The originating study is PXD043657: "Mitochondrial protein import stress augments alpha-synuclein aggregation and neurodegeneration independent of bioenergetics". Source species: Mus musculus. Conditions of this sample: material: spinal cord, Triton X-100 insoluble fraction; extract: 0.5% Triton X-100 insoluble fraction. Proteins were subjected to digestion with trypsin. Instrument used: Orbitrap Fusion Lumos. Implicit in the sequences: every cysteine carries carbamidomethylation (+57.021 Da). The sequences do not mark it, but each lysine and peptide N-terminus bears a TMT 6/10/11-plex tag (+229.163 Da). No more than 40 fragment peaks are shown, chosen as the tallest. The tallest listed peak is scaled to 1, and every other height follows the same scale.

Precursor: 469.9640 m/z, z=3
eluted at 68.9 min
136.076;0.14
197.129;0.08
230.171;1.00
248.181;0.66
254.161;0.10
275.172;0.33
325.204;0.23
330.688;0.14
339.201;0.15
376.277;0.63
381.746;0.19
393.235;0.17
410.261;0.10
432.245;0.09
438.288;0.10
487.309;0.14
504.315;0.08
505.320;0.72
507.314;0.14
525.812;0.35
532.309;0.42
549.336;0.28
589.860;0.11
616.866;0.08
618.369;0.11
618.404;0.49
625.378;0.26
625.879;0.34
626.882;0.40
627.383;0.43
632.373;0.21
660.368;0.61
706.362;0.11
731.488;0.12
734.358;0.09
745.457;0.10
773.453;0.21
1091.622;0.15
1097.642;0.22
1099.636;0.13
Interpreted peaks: {"y1 +K": 376.28, "y2 +E": 505.32, "y3 +L": 618.40, "y4 +I": 731.49, "b1 +Y": 393.24, "b2 +R": 549.34, "b2++": 275.17, "b3++ +Q": 339.20, "y2-H2O": 487.31, "b2-NH3": 532.31, "b3-NH3": 660.37, "b3-NH3++": 330.69, "b4-NH3": 773.45, "Imm-Y": 136.08, "cleaved tag": 230.17}
First choice: YRQILEK (almost certain, 99%)
Monoisotopic mass: 1406.8651 Da
Explained intensity: 53%
Stretches of unproven order: none